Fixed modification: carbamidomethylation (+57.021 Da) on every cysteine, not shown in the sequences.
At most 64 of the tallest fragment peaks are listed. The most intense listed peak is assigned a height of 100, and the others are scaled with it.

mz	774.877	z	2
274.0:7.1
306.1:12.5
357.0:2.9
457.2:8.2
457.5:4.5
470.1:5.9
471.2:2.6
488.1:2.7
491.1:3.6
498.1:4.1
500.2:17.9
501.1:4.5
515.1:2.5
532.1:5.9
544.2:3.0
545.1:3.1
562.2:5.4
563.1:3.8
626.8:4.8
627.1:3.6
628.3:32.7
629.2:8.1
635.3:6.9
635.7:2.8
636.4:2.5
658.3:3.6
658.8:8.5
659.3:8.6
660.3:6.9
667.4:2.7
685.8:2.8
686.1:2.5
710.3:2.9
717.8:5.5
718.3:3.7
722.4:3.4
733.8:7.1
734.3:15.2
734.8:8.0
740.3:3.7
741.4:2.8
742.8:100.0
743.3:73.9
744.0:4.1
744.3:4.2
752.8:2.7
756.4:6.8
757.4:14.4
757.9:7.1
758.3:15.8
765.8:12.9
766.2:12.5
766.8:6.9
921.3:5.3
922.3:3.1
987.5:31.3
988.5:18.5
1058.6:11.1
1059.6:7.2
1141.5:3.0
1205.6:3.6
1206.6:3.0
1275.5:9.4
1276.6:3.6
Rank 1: NTQM[+15.9949]APFDKPEVR
Reliability: firm
Next best: n/a
Chemical formula: C66H105N19O22S; Share of listed intensity explained: 47%; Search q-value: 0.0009; Cleavage: one end was not made by the enzyme; Order not shown by the fragments: P10-E11, V12-R13
Peak identities: 743.3 (y6+); 628.3 (y5+); 987.5 (y8+); 988.5 (y8+ iso1); 500.2 (y4+); 765.8 (p-H2O++); 1058.6 (y9+); 1275.5 (b11+); 659.3 (b6+); 658.8 (y11-H2O++ or y11-NH3++); 629.2 (y5+ iso1); 1059.6 (y9+ iso1); 717.8 (y12++); 562.2 (b5+); 921.3 (b8+); 501.1 (y4+ iso1); 1276.6 (b11+ iso1); 1205.6 (y10+); 491.1 (b4+); 545.1 (b5-NH3+); 922.3 (b8+ iso1); 1206.6 (y10+ iso1); 544.2 (b5-H2O+); 667.4 (y11++)

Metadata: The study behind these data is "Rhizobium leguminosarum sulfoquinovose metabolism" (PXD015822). The sample was obtained from Rhizobium cf. leguminosarum. Experimental condition: material: whole cell lysate; treatment: sulfoquinovose. Cleavage enzyme: trypsin. Precursors were fragmented using CID; instrument: LTQ Orbitrap Elite. The fragment scans are low resolution (about ±0.5 m/z).